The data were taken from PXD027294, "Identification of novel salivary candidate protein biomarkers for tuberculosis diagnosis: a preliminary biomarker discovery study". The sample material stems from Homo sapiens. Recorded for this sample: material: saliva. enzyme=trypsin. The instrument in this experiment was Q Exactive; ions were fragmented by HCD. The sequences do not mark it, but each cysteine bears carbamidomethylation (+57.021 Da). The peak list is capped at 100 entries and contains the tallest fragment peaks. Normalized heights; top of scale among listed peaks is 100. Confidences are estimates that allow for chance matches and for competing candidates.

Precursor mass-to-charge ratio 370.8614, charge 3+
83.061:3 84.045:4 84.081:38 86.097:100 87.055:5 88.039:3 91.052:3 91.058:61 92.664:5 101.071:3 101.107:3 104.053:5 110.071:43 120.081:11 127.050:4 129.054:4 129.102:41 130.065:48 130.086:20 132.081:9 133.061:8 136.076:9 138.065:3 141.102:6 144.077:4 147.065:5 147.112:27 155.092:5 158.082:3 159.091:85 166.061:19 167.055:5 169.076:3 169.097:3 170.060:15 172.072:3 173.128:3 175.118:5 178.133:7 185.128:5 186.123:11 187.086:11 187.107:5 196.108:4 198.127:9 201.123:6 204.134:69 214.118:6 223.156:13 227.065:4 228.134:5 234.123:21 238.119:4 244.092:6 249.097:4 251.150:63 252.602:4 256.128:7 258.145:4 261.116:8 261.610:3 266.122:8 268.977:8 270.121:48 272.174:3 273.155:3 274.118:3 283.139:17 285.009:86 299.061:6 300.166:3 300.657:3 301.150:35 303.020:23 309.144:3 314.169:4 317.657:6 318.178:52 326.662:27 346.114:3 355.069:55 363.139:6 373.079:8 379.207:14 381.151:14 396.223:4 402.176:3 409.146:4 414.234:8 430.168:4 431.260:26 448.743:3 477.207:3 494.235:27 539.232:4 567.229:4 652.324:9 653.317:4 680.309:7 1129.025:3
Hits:
1. LHQDWLNGK, 99%
PTMs: none
Elemental formula: C50H75N15O14
Theoretical neutral mass: 1109.5618 Da
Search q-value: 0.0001
Peptide ends: one end was not made by the enzyme
Ions assigned: y1 at 147.11, y2 at 204.13, y3 at 318.18, y4 at 431.26, b2 at 251.15, b3 at 379.21, b4 at 494.24, b5 at 680.31, y1-H2O at 129.10, y1-NH3 at 130.09, y2-H2O at 186.12, y2-NH3 at 187.11, y3-H2O at 300.17, y3-NH3 at 301.15, y4-NH3 at 414.23, y5-NH3(2+) at 300.66, b4-NH3 at 477.21, a2 at 223.16, int(NG-CO) at 144.08, int(NG) at 172.07, int(LN) at 228.13, int(QD) at 244.09, int(HQ) at 266.12, int(HQD) at 381.15, int(QDW) at 430.17, int(HQDW) at 567.23, imm Q-NH3 at 84.05, imm K-NH3 at 84.08, imm L/I at 86.10, imm N at 87.06, imm D at 88.04, imm Q at 101.07, imm K at 101.11, imm H at 110.07, imm W at 159.09